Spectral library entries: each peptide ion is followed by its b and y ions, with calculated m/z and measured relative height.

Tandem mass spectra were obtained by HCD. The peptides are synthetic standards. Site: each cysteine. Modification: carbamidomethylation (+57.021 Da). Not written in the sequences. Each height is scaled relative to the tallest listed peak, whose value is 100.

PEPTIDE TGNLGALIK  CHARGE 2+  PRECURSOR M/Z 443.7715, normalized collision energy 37
[
mz=147.11 i=86.0 assignment=y1
mz=159.08 i=100.0 assignment=b2
mz=260.20 i=79.0 assignment=y2
mz=273.12 i=62.0 assignment=b3
mz=373.28 i=38.0 assignment=y3
mz=386.20 i=4.0 assignment=b4
mz=444.32 i=21.0 assignment=y4
mz=501.34 i=86.0 assignment=y5
mz=614.42 i=38.0 assignment=y6
mz=728.47 i=20.0 assignment=y7
mz=785.49 i=25.0 assignment=y8
]

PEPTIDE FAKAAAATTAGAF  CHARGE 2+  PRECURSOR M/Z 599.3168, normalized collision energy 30
[
mz=166.09 i=100.0 assignment=y1
mz=219.11 i=5.0 assignment=b2
mz=237.12 i=40.0 assignment=y2
mz=294.14 i=13.0 assignment=y3
mz=365.18 i=7.0 assignment=y4
mz=366.71 i=4.0 assignment=b8++
mz=417.23 i=12.0 assignment=b9++
mz=418.24 i=7.0 assignment=b4
mz=452.75 i=9.0 assignment=b10++
mz=466.23 i=8.0 assignment=y5
mz=481.26 i=26.0 assignment=b11++
mz=489.28 i=12.0 assignment=b5
mz=560.32 i=18.0 assignment=b6
mz=631.36 i=26.0 assignment=b7
mz=732.40 i=18.0 assignment=b8
mz=833.45 i=17.0 assignment=b9
mz=904.49 i=13.0 assignment=b10
mz=961.51 i=38.0 assignment=b11
mz=1032.55 i=15.0 assignment=b12
]

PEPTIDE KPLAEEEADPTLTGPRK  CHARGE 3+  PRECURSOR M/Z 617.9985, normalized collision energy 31
[
mz=147.11 i=3.0 assignment=y1
mz=226.15 i=9.0 assignment=b2
mz=229.15 i=1.0 assignment=y4++
mz=279.67 i=8.0 assignment=y5++
mz=334.68 i=1.0 assignment=b6++
mz=336.21 i=9.0 assignment=y6++
mz=339.24 i=9.0 assignment=b3
mz=386.74 i=4.0 assignment=y7++
mz=399.21 i=4.0 assignment=b7++
mz=400.27 i=9.0 assignment=y3
mz=410.28 i=9.0 assignment=b4
mz=434.72 i=2.0 assignment=b8++
mz=435.26 i=100.0 assignment=y8++
mz=457.29 i=45.0 assignment=y4
mz=492.24 i=8.0 assignment=b9++
mz=492.78 i=4.0 assignment=y9++
mz=528.30 i=2.0 assignment=y10++
mz=539.32 i=11.0 assignment=b5
mz=540.76 i=3.0 assignment=b10++
mz=558.34 i=92.0 assignment=y5
mz=591.29 i=4.0 assignment=b11++
mz=592.82 i=1.0 assignment=y11++
mz=657.34 i=2.0 assignment=y12++
mz=668.36 i=15.0 assignment=b6
mz=671.42 i=47.0 assignment=y6
mz=721.86 i=2.0 assignment=y13++
mz=757.38 i=5.0 assignment=y14++
mz=772.47 i=26.0 assignment=y7
mz=797.40 i=19.0 assignment=b7
mz=813.92 i=4.0 assignment=y15++
mz=853.44 i=3.0 assignment=b16++
mz=862.45 i=9.0 assignment=y16++
mz=868.44 i=13.0 assignment=b8
mz=869.52 i=40.0 assignment=y8
mz=983.47 i=57.0 assignment=b9
mz=1055.58 i=3.0 assignment=y10
mz=1181.57 i=7.0 assignment=b11
mz=1184.63 i=1.0 assignment=y11
]

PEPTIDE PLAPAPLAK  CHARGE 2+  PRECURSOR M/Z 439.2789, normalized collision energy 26
[
mz=147.11 i=5.0 assignment=y1
mz=211.14 i=72.0 assignment=b2
mz=218.15 i=6.0 assignment=y2
mz=282.18 i=45.0 assignment=b3
mz=298.69 i=7.0 assignment=y6++
mz=334.21 i=2.0 assignment=y7++
mz=379.23 i=6.0 assignment=b4
mz=428.29 i=37.0 assignment=y4
mz=450.27 i=15.0 assignment=b5
mz=499.32 i=6.0 assignment=y5
mz=596.38 i=89.0 assignment=y6
mz=660.41 i=3.0 assignment=b7
mz=667.41 i=100.0 assignment=y7
mz=731.45 i=1.0 assignment=b8
mz=780.50 i=30.0 assignment=y8
]

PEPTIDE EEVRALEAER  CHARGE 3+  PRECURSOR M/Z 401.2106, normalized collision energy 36
[
mz=175.12 i=100.0 assignment=y1
mz=304.16 i=23.7 assignment=y2
mz=375.20 i=84.8 assignment=y3
mz=414.22 i=8.5 assignment=b7++
mz=422.74 i=20.3 assignment=y7++
mz=472.27 i=33.9 assignment=y8++
mz=504.24 i=81.3 assignment=y4
mz=514.26 i=3.4 assignment=b4
mz=536.79 i=5.1 assignment=y9++
mz=617.33 i=13.6 assignment=y5
mz=688.36 i=20.3 assignment=y6
mz=698.38 i=3.4 assignment=b6
mz=827.43 i=5.1 assignment=b7
]

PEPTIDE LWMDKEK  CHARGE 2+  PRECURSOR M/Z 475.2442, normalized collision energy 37
[
mz=147.11 i=18.0 assignment=y1
mz=276.16 i=35.0 assignment=y2
mz=300.17 i=28.0 assignment=b2
mz=404.25 i=55.0 assignment=y3
mz=418.70 i=4.0 assignment=y6++
mz=519.28 i=45.0 assignment=y4
mz=650.32 i=100.0 assignment=y5
mz=836.40 i=40.0 assignment=y6
]

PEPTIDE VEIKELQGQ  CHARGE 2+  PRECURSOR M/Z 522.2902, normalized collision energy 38
[
mz=147.08 i=2.0 assignment=y1
mz=229.12 i=100.0 assignment=b2
mz=332.16 i=3.0 assignment=y3
mz=342.20 i=5.0 assignment=b3
mz=445.24 i=6.0 assignment=y4
mz=470.30 i=3.0 assignment=b4
mz=599.34 i=8.0 assignment=b5
mz=702.38 i=41.0 assignment=y6
mz=815.46 i=27.0 assignment=y7
mz=944.50 i=7.0 assignment=y8
]

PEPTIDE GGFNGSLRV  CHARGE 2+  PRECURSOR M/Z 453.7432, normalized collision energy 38
[
mz=115.05 i=6.0 assignment=b2
mz=118.09 i=2.0 assignment=y1
mz=262.12 i=15.0 assignment=b3
mz=274.19 i=13.0 assignment=y2
mz=387.27 i=21.0 assignment=y3
mz=474.30 i=21.0 assignment=y4
mz=531.32 i=86.0 assignment=y5
mz=645.37 i=100.0 assignment=y6
mz=792.44 i=5.0 assignment=y7
]

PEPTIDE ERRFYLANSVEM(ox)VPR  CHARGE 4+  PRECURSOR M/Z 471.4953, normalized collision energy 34
[
mz=136.59 i=1.1 assignment=y2++
mz=175.12 i=29.9 assignment=y1
mz=186.12 i=1.1 assignment=y3++
mz=259.64 i=2.3 assignment=y4++
mz=272.17 i=51.7 assignment=y2
mz=324.16 i=1.1 assignment=y5++
mz=371.24 i=27.6 assignment=y3
mz=376.70 i=4.6 assignment=b5++
mz=379.86 i=3.4 assignment=b9+++
mz=433.24 i=12.6 assignment=b6++
mz=442.25 i=1.1 assignment=b3
mz=468.76 i=34.5 assignment=b7++
mz=518.28 i=27.6 assignment=y4
mz=525.78 i=96.5 assignment=b8++
mz=569.29 i=100.0 assignment=b9++
mz=570.29 i=14.9 assignment=b14+++
mz=585.31 i=2.3 assignment=y14+++
mz=618.83 i=12.6 assignment=b10++
mz=647.32 i=48.3 assignment=y5
mz=683.35 i=12.6 assignment=b11++
mz=756.87 i=1.1 assignment=b12++
]

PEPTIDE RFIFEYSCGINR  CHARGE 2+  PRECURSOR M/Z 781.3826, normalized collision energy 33
[
mz=175.12 i=100.0 assignment=y1
mz=289.16 i=9.0 assignment=y2
mz=304.18 i=11.0 assignment=b2
mz=417.26 i=16.0 assignment=b3
mz=459.27 i=18.0 assignment=y4
mz=472.24 i=7.0 assignment=b7++
mz=564.33 i=12.0 assignment=b4
mz=619.30 i=10.0 assignment=y5
mz=693.37 i=71.0 assignment=b5
mz=706.33 i=27.0 assignment=y6
mz=856.44 i=25.0 assignment=b6
mz=869.39 i=67.0 assignment=y7
mz=943.47 i=20.0 assignment=b7
mz=998.44 i=29.0 assignment=y8
mz=1103.50 i=13.0 assignment=b8
mz=1145.50 i=53.0 assignment=y9
mz=1160.52 i=60.0 assignment=b9
mz=1258.59 i=43.0 assignment=y10
mz=1387.65 i=53.0 assignment=b11
mz=1405.66 i=86.0 assignment=y11
]

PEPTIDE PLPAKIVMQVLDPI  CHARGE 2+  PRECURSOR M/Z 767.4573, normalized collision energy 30
[
mz=211.14 i=15.0 assignment=b2
mz=229.15 i=100.0 assignment=y2
mz=344.18 i=16.0 assignment=y3
mz=379.23 i=1.0 assignment=b4
mz=489.79 i=1.0 assignment=b9++
mz=507.33 i=3.0 assignment=b5
mz=539.33 i=2.0 assignment=b10++
mz=620.41 i=4.0 assignment=b6
mz=653.38 i=3.0 assignment=b12++
mz=662.39 i=2.0 assignment=y12++
mz=719.48 i=8.0 assignment=b7
mz=850.52 i=5.0 assignment=b8
mz=978.58 i=7.0 assignment=b9
mz=1077.65 i=9.0 assignment=b10
mz=1190.73 i=8.0 assignment=b11
mz=1305.76 i=23.0 assignment=b12
mz=1323.77 i=4.0 assignment=y12
]

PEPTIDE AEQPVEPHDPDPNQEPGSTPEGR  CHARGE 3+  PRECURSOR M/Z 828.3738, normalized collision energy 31
[
mz=175.12 i=3.0 assignment=y1
mz=201.09 i=20.0 assignment=b2
mz=232.14 i=7.0 assignment=y2
mz=329.15 i=13.0 assignment=b3
mz=400.70 i=21.0 assignment=y8++
mz=458.24 i=15.0 assignment=y4
mz=525.27 i=2.0 assignment=b5
mz=559.28 i=5.0 assignment=y5
mz=634.80 i=4.0 assignment=y12++
mz=646.32 i=4.0 assignment=y6
mz=654.31 i=3.0 assignment=b6
mz=703.34 i=12.0 assignment=y7
mz=740.84 i=2.0 assignment=y14++
mz=800.39 i=100.0 assignment=y8
mz=866.88 i=4.0 assignment=y16++
mz=915.41 i=16.0 assignment=y17++
mz=929.43 i=14.0 assignment=y9
mz=979.93 i=2.0 assignment=y18++
mz=1003.45 i=3.0 assignment=b9
mz=1057.49 i=4.0 assignment=y10
mz=1077.99 i=13.0 assignment=y20++
mz=1171.53 i=1.0 assignment=y11
mz=1215.53 i=5.0 assignment=b11
mz=1268.59 i=22.0 assignment=y12
mz=1383.61 i=1.0 assignment=y13
mz=1426.62 i=2.0 assignment=b13
mz=1480.67 i=11.0 assignment=y14
mz=1595.69 i=2.0 assignment=y15
mz=1683.72 i=2.0 assignment=b15
]

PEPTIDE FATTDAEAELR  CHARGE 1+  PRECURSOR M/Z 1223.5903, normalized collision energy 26
[
mz=175.12 i=15.0 assignment=y1
mz=288.20 i=36.0 assignment=y2
mz=417.25 i=3.0 assignment=y3
mz=488.28 i=30.0 assignment=y4
mz=536.24 i=1.0 assignment=b5
mz=617.33 i=2.0 assignment=y5
mz=688.36 i=100.0 assignment=y6
mz=736.31 i=4.0 assignment=b7
mz=803.39 i=4.0 assignment=y7
mz=807.35 i=5.0 assignment=b8
mz=904.44 i=2.0 assignment=y8
mz=936.39 i=6.0 assignment=b9
mz=1005.48 i=2.0 assignment=y9
mz=1049.48 i=4.0 assignment=b10
mz=1076.52 i=1.0 assignment=y10
]

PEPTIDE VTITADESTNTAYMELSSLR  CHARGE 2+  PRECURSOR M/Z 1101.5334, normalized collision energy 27
[
mz=175.12 i=100.0 assignment=y1
mz=201.12 i=23.0 assignment=b2
mz=288.20 i=47.0 assignment=y2
mz=314.21 i=8.0 assignment=b3
mz=375.24 i=22.0 assignment=y3
mz=415.26 i=30.0 assignment=b4
mz=462.27 i=50.0 assignment=y4
mz=486.29 i=11.0 assignment=b5
mz=575.35 i=39.0 assignment=y5
mz=601.32 i=13.0 assignment=b6
mz=704.39 i=42.0 assignment=y6
mz=801.38 i=11.0 assignment=y14++
mz=835.43 i=54.0 assignment=y7
mz=998.50 i=74.0 assignment=y8
mz=1032.48 i=5.0 assignment=b10
mz=1069.53 i=53.0 assignment=y9
mz=1133.53 i=12.0 assignment=b11
mz=1170.58 i=45.0 assignment=y10
mz=1284.63 i=40.0 assignment=y11
mz=1385.67 i=66.0 assignment=y12
mz=1472.70 i=69.0 assignment=y13
mz=1601.75 i=37.0 assignment=y14
mz=1716.77 i=37.0 assignment=y15
mz=1787.81 i=26.0 assignment=y16
mz=1888.86 i=13.0 assignment=y17
]